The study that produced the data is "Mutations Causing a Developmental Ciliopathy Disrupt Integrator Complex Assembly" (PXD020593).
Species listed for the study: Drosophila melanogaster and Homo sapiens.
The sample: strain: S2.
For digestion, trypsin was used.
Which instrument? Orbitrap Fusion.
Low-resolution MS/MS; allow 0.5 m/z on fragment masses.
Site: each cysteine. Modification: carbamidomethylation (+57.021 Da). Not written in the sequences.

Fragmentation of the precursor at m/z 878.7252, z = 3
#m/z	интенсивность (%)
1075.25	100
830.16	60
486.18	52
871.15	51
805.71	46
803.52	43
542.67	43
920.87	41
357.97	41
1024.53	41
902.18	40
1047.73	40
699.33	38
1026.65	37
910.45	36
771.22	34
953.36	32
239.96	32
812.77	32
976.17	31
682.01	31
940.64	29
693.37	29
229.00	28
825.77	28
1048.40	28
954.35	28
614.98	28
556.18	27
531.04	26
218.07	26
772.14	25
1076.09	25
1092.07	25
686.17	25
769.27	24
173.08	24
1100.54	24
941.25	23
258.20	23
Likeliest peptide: VEEQPTATEDATDKAQATGNDEDAK
Certainty: 99%
Alternatives: -
Monoisotopic mass: 2633.1576 Da; Error: -1.5 ppm; Backbone bonds with an ion: 11 of 24; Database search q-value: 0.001; Species: Drosophila melanogaster; Order not fixed by the main ion series: V1-E2, T8-E9, A11-T12, D13-A15, Q16-D23, A24-K25
Explained peaks:
  218.07 y2
  1048.40 y10
  682.01 y13^2+
  825.77 y16^2+
  940.64 y18^2+
  976.17 y19^2+
  1026.65 y20^2+
  1075.25 y21^2+
  229.00 b2
  357.97 b3
  486.18 b4
  1100.54 b10